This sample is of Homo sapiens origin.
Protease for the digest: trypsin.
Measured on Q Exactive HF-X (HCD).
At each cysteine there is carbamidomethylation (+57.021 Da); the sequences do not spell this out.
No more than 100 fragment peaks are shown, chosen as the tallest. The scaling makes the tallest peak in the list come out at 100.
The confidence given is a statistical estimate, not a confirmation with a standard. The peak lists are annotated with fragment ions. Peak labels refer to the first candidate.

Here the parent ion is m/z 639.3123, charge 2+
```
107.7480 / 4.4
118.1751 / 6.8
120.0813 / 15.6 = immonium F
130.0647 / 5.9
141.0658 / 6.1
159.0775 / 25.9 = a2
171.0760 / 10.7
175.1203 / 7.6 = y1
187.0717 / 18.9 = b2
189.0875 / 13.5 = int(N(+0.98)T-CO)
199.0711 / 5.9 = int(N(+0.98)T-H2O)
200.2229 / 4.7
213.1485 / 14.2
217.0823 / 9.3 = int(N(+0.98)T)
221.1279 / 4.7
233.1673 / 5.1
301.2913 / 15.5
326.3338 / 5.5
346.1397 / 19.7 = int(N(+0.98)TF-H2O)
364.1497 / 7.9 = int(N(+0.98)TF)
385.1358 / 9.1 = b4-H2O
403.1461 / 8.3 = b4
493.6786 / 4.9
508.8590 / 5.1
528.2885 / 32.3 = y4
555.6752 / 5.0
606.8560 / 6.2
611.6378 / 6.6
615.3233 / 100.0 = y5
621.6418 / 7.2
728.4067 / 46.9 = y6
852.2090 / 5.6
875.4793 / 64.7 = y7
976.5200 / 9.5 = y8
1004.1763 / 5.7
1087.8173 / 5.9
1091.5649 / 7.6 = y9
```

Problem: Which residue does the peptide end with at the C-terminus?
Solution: That is arginine (R).

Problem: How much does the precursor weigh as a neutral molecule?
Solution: With 1.00728 as the proton mass, (m/z − 1.00728) × 2 = 1276.610 Da.

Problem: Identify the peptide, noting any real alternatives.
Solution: N(+0.98)AN(+0.98)TFISPQQR [high, 98%]

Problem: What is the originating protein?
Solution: Matrix Gla protein (MGP, P08493), residues 39 to 49.